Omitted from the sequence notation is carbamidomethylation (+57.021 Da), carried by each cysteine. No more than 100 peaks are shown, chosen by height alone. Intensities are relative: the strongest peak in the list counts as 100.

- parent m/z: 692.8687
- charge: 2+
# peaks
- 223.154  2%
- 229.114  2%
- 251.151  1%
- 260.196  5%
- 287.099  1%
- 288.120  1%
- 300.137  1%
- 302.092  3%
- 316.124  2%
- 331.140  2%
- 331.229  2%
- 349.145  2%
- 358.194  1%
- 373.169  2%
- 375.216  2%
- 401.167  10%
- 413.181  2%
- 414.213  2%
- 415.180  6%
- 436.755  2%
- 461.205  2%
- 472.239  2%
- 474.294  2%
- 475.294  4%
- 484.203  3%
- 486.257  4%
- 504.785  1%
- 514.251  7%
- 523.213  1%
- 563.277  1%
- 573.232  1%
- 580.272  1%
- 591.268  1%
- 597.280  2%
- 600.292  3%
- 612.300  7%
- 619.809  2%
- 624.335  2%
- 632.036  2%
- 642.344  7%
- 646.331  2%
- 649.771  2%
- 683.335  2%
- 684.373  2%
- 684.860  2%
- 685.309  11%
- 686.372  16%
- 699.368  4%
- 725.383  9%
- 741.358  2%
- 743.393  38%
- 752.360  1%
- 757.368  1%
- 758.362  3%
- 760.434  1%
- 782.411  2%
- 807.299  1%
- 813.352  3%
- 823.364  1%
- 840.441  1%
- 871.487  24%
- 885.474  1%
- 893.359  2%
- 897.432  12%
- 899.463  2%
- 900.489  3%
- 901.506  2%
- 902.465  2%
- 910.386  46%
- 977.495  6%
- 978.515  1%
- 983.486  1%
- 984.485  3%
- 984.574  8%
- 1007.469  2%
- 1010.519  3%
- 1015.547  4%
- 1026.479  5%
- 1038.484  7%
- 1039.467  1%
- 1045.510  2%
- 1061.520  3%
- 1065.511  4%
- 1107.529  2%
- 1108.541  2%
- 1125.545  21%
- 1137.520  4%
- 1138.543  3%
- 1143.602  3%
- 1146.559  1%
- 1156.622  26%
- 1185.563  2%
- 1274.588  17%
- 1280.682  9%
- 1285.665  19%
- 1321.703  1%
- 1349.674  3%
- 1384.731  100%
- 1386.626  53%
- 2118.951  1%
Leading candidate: VEGDLKGPDVDIK
Estimated confidence: 99%
Also possible: none found
Calculated monoisotopic mass: 1383.7246 Da; Bond coverage: 9 of 12; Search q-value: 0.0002; Source protein: AHNAK nucleoprotein (Ahnak, E9Q616); Neutral mass: 1383.723 Da
Identified fragments:
y2	260.196
y3-NH3	358.194
b4	401.167
int. EGDL	415.180
y4	474.294
a5	486.257
b5	514.251
b11^2	563.277
b6-H2O	624.335
b6	642.344
y6	686.372
b7	699.368
y7-H2O	725.383
y7	743.393
y8	871.487
y9	984.574
b10	1010.519
b11-H2O	1107.529
b11-H2O isotope	1108.541
b11	1125.545
y11	1156.622
y12	1285.665
prec	1384.731

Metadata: The sample under study is from Mus musculus. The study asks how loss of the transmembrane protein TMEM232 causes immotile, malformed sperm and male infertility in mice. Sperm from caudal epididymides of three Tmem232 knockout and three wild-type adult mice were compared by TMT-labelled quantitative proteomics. Conditions of this sample: material: sperm from caudal epididymis; time: 8 weeks old; multiplexed genotypes: Tmem232 knockout and wild type. The digest was prepared with trypsin. The experiment used timsTOF Pro as its mass spectrometer. Fragments with a clear isotope pattern were recalculated as singly charged ions.